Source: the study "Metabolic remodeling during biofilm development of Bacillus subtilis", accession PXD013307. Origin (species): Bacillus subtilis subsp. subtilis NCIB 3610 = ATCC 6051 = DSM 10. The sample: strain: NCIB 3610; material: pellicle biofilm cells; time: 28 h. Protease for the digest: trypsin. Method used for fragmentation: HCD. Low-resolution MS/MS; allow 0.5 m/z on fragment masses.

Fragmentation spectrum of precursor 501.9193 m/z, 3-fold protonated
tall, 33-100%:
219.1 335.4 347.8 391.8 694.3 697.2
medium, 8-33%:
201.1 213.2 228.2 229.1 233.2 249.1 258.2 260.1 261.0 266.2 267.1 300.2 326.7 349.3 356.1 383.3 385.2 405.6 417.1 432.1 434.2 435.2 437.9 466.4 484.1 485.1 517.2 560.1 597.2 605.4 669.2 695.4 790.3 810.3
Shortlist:
#1 YMHQHLPYSSLK, 0.99
Modifications: none
Molecular formula: C69H102N18O18S
Theoretical neutral mass: 1502.7340 Da
Mass error: +1.4 ppm
Intensity explained: 56%
Backbone bonds with an ion: 8 of 11
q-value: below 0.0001
Source protein: Sigma factor SigB regulation protein RsbQ (rsbQ, O07015)
Residues: 229-240
Precursor neutral mass: 1502.736 Da
Residues the ladder does not order: Y1-M2, L11-K12
Marked peaks: {"y2 +LK": 260.1, "y4 +SS": 434.2, "y5 +Y": 597.2, "y6 +P": 694.3, "y6++": 347.8, "y10++": 605.4, "b3 +YMH": 432.1, "b4 +Q": 560.1, "b5 +H": 697.2, "b5++": 349.3, "b6 +L": 810.3, "b6++": 405.6, "y4-NH3": 417.1, "y7-NH3": 790.3, "a2": 267.1, "a5": 669.2, "y6 M+1": 695.4}